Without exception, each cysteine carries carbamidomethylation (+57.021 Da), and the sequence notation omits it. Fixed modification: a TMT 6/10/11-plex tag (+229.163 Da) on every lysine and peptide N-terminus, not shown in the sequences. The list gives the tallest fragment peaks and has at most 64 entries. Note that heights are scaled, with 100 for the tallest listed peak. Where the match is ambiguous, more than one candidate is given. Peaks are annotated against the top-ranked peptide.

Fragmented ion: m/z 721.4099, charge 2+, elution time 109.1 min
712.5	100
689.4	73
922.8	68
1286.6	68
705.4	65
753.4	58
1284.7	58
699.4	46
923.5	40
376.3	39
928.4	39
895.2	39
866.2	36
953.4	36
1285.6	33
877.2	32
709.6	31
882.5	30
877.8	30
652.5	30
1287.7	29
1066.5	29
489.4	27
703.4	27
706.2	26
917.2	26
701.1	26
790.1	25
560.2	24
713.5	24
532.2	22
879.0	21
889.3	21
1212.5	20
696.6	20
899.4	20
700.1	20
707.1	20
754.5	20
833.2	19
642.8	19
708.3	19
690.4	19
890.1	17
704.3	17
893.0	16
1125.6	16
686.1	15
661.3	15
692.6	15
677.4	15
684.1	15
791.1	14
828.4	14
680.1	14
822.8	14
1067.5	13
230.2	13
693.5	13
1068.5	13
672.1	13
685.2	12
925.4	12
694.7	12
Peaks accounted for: 376.3 is y1, 489.4 is y2, 532.2 is a3, 560.2 is b3, 652.5 is y3, 689.4 is b4, 690.4 is b4 isotope, 712.5 is prec-H2O²⁺, 753.4 is y4, 754.5 is y4 isotope, 882.5 is y5, 953.4 is b6, 1066.5 is b7, 1067.5 is b7 isotope, 1125.6 is y7
Matches: {"SGWETYLK": "99%"}
Modifications: only the fixed ones
Calculated monoisotopic mass: 1440.8019 Da

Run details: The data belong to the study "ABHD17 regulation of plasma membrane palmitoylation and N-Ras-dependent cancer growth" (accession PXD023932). Sample organism: Homo sapiens. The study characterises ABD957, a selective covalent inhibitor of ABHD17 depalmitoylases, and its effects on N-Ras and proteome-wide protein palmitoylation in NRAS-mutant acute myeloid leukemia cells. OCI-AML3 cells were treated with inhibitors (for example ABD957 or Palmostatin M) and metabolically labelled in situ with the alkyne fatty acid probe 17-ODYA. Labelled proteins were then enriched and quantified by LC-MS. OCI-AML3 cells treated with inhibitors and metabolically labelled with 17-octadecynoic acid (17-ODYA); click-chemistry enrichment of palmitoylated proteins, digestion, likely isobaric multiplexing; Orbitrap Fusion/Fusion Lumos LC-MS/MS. The sample: strain: OCI-AML3; material: cells. Proteins were digested with trypsin. Dissociation method: CID. Fragments were measured at unit resolution, so match them within 0.5 m/z.